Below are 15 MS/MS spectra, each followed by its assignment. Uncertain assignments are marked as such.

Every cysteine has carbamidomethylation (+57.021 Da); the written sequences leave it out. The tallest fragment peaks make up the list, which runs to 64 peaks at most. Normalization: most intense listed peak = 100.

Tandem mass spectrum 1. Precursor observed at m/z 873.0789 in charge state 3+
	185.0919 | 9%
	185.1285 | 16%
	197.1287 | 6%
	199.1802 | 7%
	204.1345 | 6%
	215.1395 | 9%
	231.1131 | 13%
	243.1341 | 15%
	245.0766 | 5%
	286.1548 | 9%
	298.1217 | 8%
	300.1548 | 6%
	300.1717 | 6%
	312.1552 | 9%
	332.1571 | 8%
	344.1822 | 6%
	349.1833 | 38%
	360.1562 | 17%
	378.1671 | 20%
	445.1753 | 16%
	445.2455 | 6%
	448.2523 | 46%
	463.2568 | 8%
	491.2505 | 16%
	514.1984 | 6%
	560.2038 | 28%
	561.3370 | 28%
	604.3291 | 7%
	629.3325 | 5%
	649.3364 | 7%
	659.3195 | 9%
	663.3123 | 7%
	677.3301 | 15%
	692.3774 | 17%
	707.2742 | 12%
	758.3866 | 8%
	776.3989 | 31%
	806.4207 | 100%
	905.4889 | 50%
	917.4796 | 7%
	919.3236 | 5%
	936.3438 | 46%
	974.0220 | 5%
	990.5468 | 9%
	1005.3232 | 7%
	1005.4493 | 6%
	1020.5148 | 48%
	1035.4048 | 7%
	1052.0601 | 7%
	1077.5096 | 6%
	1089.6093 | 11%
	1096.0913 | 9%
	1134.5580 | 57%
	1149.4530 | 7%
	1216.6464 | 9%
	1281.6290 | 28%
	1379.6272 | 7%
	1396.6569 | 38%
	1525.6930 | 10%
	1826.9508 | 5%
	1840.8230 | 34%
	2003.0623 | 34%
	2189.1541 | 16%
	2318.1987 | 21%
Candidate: FTEIWVPSMEDFNDVNMIVSSR with an M+1 precursor, probability 99%
Modified residues: none
Order taken from the database: F1-E3, P7-M9, S20-R22
Fragment assignments:
int. PS	185.0919
int. VP	197.1287
int. EI-CO	215.1395
b2-H2O	231.1131
int. EI	243.1341
int. ED	245.0766
int. WV	286.1548
int. IW	300.1717
y3-NH3	332.1571
int. TEI	344.1822
y3	349.1833
b3-H2O	360.1562
b3	378.1671
int. PSME	445.1753
y4	448.2523
a4	463.2568
b4	491.2505
int. PSMED	560.2038
y5	561.3370
a5	649.3364
b5-H2O	659.3195
b5	677.3301
y6	692.3774
int. PSMEDF	707.2742
b6-H2O	758.3866
b6	776.3989
y7	806.4207
y8	905.4889
y9	1020.5148
y10	1134.5580
y11	1281.6290
y12-NH3	1379.6272
y12	1396.6569
y13	1525.6930
y16	1840.8230

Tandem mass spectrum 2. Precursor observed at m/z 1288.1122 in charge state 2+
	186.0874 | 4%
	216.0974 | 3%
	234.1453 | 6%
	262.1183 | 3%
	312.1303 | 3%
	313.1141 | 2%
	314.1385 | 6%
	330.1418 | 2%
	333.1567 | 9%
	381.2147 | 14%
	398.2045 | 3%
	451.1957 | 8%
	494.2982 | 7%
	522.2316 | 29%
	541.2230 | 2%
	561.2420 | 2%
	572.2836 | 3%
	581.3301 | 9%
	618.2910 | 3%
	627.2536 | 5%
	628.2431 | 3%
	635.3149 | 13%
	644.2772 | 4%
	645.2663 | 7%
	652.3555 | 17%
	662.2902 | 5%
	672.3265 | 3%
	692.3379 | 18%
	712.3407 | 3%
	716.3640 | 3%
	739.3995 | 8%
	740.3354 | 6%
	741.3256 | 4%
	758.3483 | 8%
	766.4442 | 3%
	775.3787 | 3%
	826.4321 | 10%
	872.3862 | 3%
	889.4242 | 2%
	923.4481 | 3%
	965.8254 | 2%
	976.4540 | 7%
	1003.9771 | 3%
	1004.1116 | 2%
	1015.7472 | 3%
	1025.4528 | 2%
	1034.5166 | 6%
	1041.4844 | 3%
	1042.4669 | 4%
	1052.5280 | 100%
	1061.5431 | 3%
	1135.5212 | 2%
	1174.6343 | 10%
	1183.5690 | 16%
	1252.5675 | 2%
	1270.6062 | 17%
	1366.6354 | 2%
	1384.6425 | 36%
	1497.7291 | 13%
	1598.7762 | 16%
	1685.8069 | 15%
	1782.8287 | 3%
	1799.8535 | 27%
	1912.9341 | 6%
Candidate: NAFNNTINSTINSMPESSASLFSK with an M+1 precursor, probability 99%
Modified residues: none
Order taken from the database: N1-A2, P15-E16, S18-A19, S23-K24
Fragment assignments:
b2	186.0874
int. NT	216.0974
y2	234.1453
int. FN	262.1183
int. NNT-H2O	312.1303
int. NNT	330.1418
b3	333.1567
y3	381.2147
y4	494.2982
b5	561.2420
y5	581.3301
b6-H2O	644.2772
b6-NH3	645.2663
b6	662.2902
y7	739.3995
b7-NH3	758.3483
b7	775.3787
y8	826.4321
b8-NH3	872.3862
b8	889.4242
b9	976.4540
y10-H2O	1034.5166
y10	1052.5280
y11	1183.5690
y12	1270.6062
y13-H2O	1366.6354
y13	1384.6425
y14	1497.7291
y15	1598.7762
y16	1685.8069
y17-NH3	1782.8287
y17	1799.8535
y18	1912.9341

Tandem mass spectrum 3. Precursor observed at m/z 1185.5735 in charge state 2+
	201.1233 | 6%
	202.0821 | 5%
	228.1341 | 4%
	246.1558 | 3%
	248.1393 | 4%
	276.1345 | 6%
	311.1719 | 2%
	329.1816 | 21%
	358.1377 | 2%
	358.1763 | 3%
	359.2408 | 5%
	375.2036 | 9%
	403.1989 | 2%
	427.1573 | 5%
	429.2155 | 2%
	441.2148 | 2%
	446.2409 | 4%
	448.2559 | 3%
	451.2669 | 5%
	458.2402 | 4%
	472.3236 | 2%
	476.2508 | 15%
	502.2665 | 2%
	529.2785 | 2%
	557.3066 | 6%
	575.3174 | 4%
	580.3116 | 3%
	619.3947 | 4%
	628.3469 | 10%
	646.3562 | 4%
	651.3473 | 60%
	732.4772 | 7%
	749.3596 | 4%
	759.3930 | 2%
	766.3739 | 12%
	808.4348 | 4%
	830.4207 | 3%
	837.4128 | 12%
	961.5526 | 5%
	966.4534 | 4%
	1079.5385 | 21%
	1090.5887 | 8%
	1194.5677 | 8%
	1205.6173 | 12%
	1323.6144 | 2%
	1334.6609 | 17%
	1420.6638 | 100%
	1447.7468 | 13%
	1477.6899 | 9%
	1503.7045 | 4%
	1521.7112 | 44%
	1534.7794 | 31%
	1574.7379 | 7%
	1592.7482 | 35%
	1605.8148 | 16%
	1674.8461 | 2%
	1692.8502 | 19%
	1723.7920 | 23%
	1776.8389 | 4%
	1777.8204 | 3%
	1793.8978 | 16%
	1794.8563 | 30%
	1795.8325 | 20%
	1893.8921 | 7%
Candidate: NSSSSITSASLEDENDIFIIAR with an M+1 precursor, probability 99%
Modified residues: none
Order taken from the database: N1-S2, S3-I6, N15-D16, A21-R22
Fragment assignments:
b2	202.0821
y2	246.1558
b4-H2O	358.1377
y3	359.2408
y4	472.3236
y5	619.3947
y6	732.4772
y8	961.5526
y9	1090.5887
y10	1205.6173
y11	1334.6609
y12	1447.7468
y13	1534.7794
y14	1605.8148
y15-H2O	1674.8461
y15	1692.8502
y16	1793.8978

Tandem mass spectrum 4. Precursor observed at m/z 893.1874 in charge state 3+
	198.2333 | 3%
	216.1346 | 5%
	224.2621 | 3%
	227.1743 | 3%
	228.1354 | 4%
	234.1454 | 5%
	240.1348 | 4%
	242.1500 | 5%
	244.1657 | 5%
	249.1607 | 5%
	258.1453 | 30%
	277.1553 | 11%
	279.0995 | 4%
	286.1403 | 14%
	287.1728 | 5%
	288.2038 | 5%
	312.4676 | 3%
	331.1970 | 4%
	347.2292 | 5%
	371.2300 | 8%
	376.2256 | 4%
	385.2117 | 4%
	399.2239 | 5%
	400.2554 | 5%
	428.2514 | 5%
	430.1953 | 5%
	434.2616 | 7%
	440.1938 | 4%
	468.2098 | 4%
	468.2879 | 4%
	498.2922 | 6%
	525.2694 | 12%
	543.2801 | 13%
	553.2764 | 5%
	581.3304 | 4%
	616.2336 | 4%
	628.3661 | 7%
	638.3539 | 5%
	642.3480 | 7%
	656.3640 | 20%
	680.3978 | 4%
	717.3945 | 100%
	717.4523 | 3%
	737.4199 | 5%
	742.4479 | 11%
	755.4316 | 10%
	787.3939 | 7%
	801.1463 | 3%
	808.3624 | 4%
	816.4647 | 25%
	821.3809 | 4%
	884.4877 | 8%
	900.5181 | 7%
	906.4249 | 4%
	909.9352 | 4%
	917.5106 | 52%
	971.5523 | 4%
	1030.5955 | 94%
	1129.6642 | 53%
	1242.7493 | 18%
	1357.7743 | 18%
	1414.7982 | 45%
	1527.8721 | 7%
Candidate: LNLPIDVKSGILGDLVLTVPWSSLK, probability 98%
Modified residues: none
Cleavage: one end was not made by the enzyme
Order taken from the database: L1-N2, L3-I11, P20-W21, S23-K25
Fragment assignments:
int. KS	216.1346
int. IL	227.1743
b2	228.1354
int. SGI-H2O	240.1348
int. SGI	258.1453
int. LGD	286.1403
y3	347.2292
int. SGIL	371.2300
int. GDLV	385.2117
int. ILGD	399.2239
y4	434.2616
y6	717.3945
y14-H2O++	755.4316
y7	816.4647
y8	917.5106
y9	1030.5955
y10	1129.6642
y11	1242.7493
y12	1357.7743
y13	1414.7982
y14	1527.8721

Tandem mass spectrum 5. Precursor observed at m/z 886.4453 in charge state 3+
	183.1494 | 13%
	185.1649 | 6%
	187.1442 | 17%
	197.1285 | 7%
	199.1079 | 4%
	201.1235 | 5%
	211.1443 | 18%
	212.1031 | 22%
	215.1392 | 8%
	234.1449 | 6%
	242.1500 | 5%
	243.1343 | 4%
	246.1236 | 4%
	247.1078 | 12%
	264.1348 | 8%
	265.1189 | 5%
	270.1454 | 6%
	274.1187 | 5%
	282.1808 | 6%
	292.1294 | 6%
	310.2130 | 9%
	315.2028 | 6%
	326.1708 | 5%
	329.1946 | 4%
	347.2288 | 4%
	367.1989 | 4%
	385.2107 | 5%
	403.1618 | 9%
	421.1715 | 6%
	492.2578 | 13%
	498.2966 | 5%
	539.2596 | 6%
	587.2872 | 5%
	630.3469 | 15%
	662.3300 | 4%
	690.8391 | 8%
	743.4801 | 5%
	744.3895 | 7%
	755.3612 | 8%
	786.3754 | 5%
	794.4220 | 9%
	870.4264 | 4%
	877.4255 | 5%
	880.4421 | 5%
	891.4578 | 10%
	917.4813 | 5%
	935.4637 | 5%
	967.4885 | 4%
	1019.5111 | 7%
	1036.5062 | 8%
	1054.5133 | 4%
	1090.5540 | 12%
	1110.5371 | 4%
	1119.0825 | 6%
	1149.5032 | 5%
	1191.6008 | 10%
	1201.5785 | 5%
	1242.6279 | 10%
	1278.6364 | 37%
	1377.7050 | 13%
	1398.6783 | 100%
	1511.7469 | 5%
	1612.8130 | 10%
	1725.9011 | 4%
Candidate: QYEPTAIEITLPGAHTSIQDYPGR, probability 90%
Modified residues: none
Cleavage: one end was not made by the enzyme
Order taken from the database: Q1-Y2, P4-E8, T10-L11, P12-A14, S17-D20, P22-R24
Fragment assignments:
a2	264.1348
int. PTA	270.1454
b2-H2O	274.1187
b2	292.1294
y3	329.1946
b3-H2O	403.1618
b3	421.1715
y4	492.2578
y10++	587.2872
y13-H2O++	690.8391
b7-NH3	786.3754
prec-H2O+++	880.4421
y8	935.4637
y9	1036.5062
y21++	1119.0825
b11-NH3	1242.6279
y13	1398.6783
y15	1612.8130
y16	1725.9011

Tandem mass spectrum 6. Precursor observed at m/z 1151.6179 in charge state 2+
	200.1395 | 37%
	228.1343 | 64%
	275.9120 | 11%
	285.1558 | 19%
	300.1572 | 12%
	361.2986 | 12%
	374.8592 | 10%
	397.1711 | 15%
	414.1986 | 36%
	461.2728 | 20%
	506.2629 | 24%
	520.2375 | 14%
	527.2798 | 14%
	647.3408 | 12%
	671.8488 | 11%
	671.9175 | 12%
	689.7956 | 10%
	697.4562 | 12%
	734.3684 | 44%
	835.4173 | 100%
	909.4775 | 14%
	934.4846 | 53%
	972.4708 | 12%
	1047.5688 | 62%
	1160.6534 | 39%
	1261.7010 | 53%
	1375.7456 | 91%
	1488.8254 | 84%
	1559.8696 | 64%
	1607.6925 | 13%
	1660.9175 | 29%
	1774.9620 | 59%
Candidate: NLGEINTALNTLLVTSADSNLK with an M+1 precursor, probability 99%
Modified residues: none
Order taken from the database: N1-L2, A17-D18, S19-K22
Fragment assignments:
a2	200.1395
b2	228.1343
b3	285.1558
int. LGE	300.1572
b4-NH3	397.1711
b4	414.1986
y4	461.2728
b5	527.2798
y6	647.3408
y7	734.3684
y8	835.4173
y9	934.4846
y10	1047.5688
y11	1160.6534
y12	1261.7010
y13	1375.7456
y14	1488.8254
y15	1559.8696
y16	1660.9175
y17	1774.9620

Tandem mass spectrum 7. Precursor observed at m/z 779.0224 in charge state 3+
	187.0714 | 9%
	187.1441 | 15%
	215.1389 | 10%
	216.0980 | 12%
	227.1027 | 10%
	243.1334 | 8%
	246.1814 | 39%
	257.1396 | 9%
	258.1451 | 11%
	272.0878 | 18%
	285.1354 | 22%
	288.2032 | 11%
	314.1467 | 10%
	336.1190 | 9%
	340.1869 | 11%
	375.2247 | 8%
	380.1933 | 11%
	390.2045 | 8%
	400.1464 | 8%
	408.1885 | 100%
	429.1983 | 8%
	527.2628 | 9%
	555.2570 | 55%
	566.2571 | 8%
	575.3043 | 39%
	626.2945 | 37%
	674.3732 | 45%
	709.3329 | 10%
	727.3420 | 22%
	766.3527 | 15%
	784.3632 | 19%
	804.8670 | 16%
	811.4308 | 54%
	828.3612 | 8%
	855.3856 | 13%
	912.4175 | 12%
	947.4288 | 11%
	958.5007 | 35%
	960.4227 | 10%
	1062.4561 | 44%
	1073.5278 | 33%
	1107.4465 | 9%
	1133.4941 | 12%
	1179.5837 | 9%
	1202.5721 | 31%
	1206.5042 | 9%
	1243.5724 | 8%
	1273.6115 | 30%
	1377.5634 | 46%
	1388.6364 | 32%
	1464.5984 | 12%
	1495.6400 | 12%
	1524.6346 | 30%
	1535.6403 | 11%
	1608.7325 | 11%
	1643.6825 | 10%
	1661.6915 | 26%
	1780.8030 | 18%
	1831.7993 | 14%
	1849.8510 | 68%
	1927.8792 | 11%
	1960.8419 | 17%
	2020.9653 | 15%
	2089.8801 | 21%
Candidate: (+27.99)-LEHFATGYDAEDFHVAEEVK, probability 90%
Modified residues: formylation on the N-terminus
Order taken from the database: L1-H3, V19-K20
Fragment assignments:
int. DA	187.0714
a2	243.1334
y2	246.1814
int. HF-CO	257.1396
int. HF	285.1354
int. GYD	336.1190
y3	375.2247
a3	380.1933
b3	408.1885
int. VAEE	429.1983
a4	527.2628
b4	555.2570
y5	575.3043
b5	626.2945
y6	674.3732
b6-H2O	709.3329
b6	727.3420
b7-H2O	766.3527
b7	784.3632
y14++	804.8670
y7	811.4308
y15++	855.3856
b8	947.4288
y8	958.5007
b9	1062.4561
y9	1073.5278
b10	1133.4941
y10	1202.5721
y11	1273.6115
b12	1377.5634
y12	1388.6364
b13	1524.6346
y14	1608.7325
b14-H2O	1643.6825
b14	1661.6915
y16	1780.8030
b16	1831.7993
y17	1927.8792
b17	1960.8419
b18	2089.8801

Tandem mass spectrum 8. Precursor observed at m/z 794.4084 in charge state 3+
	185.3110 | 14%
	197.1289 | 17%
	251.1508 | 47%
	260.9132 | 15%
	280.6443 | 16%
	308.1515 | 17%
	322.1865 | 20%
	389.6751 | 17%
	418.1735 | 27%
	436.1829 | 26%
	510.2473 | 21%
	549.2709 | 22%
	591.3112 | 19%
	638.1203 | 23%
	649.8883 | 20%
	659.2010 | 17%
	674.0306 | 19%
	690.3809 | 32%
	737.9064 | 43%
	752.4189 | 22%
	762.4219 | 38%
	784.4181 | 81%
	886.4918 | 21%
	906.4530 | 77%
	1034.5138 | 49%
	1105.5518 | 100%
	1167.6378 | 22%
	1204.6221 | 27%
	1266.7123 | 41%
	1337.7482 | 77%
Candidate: GLEFSALSAADIVAQSEVEVSTR with an M+2 precursor, probability 90%
Modified residues: none
Order taken from the database: G1-I12, S16-E17, E19-R23
Fragment assignments:
y5	591.3112
y6	690.3809
y8	906.4530
y9	1034.5138
y10	1105.5518
y11	1204.6221

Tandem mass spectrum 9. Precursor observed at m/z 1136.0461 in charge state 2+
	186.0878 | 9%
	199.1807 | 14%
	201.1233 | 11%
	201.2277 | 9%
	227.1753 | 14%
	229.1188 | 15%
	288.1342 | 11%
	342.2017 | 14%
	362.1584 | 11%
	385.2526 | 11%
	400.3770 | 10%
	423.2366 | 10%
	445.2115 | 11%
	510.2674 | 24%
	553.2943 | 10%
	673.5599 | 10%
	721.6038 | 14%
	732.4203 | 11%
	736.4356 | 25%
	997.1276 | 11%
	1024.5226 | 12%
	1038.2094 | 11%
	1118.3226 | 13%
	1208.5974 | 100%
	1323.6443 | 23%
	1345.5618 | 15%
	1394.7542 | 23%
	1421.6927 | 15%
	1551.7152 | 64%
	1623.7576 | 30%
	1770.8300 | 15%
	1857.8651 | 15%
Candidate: IDIASFANDNPEMDLLSTFR with an M+2 precursor, probability 85%
Modified residues: none
Order taken from the database: I1-D2, A4-A7, N8-N10, P11-D14, T18-R20
Fragment assignments:
int. AN	186.0878
int. LL-CO	199.1807
a2	201.1233
int. LL	227.1753
b2	229.1188
b3	342.2017
y3	423.2366
y4	510.2674
y6	736.4356
y10	1208.5974
y13	1551.7152

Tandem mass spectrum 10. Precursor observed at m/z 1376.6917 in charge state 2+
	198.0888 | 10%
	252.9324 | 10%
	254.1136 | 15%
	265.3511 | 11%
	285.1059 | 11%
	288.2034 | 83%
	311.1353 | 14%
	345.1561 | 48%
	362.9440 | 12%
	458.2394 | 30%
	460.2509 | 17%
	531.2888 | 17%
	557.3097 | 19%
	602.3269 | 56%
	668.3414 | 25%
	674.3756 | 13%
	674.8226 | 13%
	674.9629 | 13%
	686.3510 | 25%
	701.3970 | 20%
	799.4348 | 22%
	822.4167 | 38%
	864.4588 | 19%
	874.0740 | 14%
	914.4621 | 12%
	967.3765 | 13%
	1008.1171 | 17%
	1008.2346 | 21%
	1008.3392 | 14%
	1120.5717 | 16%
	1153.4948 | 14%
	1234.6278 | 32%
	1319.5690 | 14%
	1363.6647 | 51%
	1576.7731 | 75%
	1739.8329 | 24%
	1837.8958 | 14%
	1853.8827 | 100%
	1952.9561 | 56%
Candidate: TGWLVEIVNYNVENQQYVAAGDLR with an M+1 precursor, probability 99%
Modified residues: none
Order taken from the database: T1-W3, N11-V12, G21-D22, L23-R24
Fragment assignments:
y2	288.2034
b3	345.1561
b4	458.2394
y4	460.2509
y5	531.2888
b5	557.3097
y6	602.3269
b6-H2O	668.3414
b6	686.3510
y7	701.3970
b7	799.4348
y8	864.4588
y10	1120.5717
y11	1234.6278
y12	1363.6647
y14	1576.7731
y15	1739.8329
y16	1853.8827
y17	1952.9561

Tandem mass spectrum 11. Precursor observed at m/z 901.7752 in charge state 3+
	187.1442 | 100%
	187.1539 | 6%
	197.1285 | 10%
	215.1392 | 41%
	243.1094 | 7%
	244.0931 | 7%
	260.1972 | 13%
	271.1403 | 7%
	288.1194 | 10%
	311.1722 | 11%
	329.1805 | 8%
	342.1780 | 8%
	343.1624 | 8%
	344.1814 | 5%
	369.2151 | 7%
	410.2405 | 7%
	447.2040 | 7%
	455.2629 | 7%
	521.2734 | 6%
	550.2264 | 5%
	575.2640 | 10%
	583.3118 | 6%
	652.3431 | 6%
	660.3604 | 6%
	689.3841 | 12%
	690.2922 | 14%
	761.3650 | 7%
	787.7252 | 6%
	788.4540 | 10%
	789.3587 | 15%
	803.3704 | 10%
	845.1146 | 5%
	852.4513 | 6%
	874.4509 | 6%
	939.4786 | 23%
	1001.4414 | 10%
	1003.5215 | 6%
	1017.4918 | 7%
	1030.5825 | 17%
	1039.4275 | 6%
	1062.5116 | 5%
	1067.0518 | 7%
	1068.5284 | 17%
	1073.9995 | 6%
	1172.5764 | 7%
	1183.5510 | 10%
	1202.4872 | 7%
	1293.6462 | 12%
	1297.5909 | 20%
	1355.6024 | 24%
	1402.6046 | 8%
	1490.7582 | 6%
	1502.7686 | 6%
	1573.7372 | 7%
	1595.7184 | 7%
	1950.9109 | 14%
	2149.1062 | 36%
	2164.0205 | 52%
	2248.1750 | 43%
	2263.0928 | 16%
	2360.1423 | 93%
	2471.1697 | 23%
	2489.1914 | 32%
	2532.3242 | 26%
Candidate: unidentified

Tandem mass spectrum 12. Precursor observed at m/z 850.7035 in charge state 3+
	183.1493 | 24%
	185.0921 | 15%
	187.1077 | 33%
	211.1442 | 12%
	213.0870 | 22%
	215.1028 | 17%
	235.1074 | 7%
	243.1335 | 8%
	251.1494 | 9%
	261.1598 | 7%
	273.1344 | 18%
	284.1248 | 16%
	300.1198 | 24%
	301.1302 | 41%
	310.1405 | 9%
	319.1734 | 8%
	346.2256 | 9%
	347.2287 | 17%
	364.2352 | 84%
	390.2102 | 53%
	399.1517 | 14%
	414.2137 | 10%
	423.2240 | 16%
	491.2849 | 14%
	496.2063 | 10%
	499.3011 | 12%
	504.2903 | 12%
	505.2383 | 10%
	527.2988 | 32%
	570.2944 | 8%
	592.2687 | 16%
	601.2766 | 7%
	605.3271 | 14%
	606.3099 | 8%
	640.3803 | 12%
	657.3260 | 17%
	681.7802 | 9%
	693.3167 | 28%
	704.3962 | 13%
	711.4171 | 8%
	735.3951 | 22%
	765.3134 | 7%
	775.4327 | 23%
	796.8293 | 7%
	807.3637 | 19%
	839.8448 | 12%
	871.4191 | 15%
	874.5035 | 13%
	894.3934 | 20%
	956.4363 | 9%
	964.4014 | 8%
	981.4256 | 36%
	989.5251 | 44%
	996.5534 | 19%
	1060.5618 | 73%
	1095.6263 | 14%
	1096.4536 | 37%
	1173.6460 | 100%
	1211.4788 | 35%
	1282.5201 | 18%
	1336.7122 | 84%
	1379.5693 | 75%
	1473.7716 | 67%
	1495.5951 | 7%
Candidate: DVSPDPIFSPDPADDSSNTSDAGSR with an M+1 precursor, probability 99%
Modified residues: none
Order taken from the database: D1-V2, S3-F8, S9-D11, G23-R25
Fragment assignments:
a2	187.1077
b2	215.1028
b3-H2O	284.1248
int. SPD	300.1198
int. PDP	310.1405
y3	319.1734
y4	390.2102
int. DPAD	399.1517
int. PDPI	423.2240
b5-H2O	496.2063
y5	505.2383
int. PDPIF	570.2944
y6	592.2687
int. PDPIFS	657.3260
y14-NH3++	681.7802
y7	693.3167
y8	807.3637
y17++	839.8448
b8	871.4191
y9	894.3934
y10-NH3	964.4014
y10	981.4256
y11	1096.4536
y12	1211.4788
y13	1282.5201
y14	1379.5693

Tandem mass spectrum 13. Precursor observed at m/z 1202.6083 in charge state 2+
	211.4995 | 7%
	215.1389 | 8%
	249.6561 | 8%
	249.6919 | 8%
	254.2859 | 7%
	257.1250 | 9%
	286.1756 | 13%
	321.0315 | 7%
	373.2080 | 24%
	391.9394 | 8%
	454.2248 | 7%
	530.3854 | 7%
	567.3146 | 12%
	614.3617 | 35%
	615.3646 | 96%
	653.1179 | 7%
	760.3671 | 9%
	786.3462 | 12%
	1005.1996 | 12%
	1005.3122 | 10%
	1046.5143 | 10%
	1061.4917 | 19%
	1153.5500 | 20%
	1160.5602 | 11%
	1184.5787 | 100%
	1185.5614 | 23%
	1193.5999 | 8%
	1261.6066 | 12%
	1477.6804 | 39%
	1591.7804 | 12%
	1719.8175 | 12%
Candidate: TLAIDAVELSETVSVDNSWPEK with an M+1 precursor, probability 90%
Modified residues: none
Order taken from the database: T1-L2, I4-V7, E8-L9, S10-E11, S14-D16, N17-W19, P20-K22
Fragment assignments:
b2	215.1389
b3	286.1756
y3	373.2080
b6-H2O	567.3146
y6	760.3671
y9	1061.4917
y10	1160.5602
y11	1261.6066
y13	1477.6804
y15	1719.8175

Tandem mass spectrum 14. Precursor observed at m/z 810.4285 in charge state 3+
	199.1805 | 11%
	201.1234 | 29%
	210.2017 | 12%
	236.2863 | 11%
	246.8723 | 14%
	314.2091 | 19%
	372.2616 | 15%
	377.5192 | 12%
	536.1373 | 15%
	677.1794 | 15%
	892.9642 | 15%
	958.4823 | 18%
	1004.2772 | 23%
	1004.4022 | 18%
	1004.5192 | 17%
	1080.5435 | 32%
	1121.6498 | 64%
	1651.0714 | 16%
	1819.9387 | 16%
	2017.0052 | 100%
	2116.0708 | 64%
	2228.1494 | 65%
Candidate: SILVTMLEGNPMPELLMHIIR + a sodium ion in place of a proton (+21.982 Da) (site open), probability 40%
Fragment assignments:
b2	201.1234
b3	314.2091
y15++	892.9642
y16++	958.4823
b10	1080.5435
y9	1121.6498
y17	2017.0052
y18	2116.0708

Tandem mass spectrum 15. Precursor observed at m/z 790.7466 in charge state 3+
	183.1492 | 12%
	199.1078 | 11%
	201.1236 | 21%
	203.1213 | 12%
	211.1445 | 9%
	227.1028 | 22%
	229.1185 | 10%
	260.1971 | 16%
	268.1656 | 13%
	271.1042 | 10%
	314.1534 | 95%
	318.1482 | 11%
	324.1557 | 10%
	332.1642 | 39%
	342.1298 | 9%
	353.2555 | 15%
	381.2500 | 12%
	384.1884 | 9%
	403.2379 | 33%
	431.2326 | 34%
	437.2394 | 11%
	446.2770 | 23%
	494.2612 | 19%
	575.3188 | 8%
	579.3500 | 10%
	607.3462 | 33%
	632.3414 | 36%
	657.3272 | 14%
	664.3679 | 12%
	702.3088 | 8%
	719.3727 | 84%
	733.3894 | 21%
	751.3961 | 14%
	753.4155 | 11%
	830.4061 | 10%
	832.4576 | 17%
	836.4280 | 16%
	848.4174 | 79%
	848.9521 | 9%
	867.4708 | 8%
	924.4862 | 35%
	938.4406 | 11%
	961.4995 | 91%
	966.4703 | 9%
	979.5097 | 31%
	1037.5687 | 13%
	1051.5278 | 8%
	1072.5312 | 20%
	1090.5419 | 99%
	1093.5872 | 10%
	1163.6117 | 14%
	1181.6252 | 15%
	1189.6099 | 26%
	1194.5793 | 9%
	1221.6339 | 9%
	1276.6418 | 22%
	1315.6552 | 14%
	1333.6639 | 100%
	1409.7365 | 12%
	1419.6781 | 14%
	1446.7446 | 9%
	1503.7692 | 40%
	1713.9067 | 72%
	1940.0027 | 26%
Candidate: ISMVPEPLGIGSVELESGEWIK, probability 99%
Modified residues: none
Cleavage: one end was not made by the enzyme
Order taken from the database: I1-S2, P5-E6, P7-L8, I21-K22
Fragment assignments:
int. PL-CO	183.1492
int. PE-CO	199.1078
b2	201.1236
int. PL	211.1445
int. PE	227.1028
int. VE	229.1185
y2	260.1971
int. PLG	268.1656
b3-H2O	314.1534
int. SMV	318.1482
int. PEP	324.1557
b3	332.1642
int. PLGI	381.2500
a4	403.2379
b4	431.2326
int. PEPL	437.2394
y3	446.2770
int. PEPLG	494.2612
y4	575.3188
int. PEPLGI	607.3462
y5	632.3414
b6	657.3272
y6	719.3727
y7-H2O	830.4061
y7	848.4174
b8	867.4708
b9	924.4862
y8	961.4995
b10	1037.5687
y9-H2O	1072.5312
y9	1090.5419
b12-H2O	1163.6117
b12	1181.6252
y10	1189.6099
y11	1276.6418
y12-H2O	1315.6552
y12	1333.6639
b14	1409.7365
y13	1446.7446
y14	1503.7692
y16	1713.9067
y18	1940.0027

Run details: The sample comes from Saccharomyces cerevisiae. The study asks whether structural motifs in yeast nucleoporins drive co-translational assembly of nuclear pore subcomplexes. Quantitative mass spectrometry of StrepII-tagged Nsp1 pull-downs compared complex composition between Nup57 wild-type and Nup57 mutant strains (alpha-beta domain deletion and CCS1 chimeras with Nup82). Proteins were subjected to digestion with trypsin. Data acquired on Orbitrap Fusion Lumos. Charge deconvolution was applied to those fragments whose charge was readable.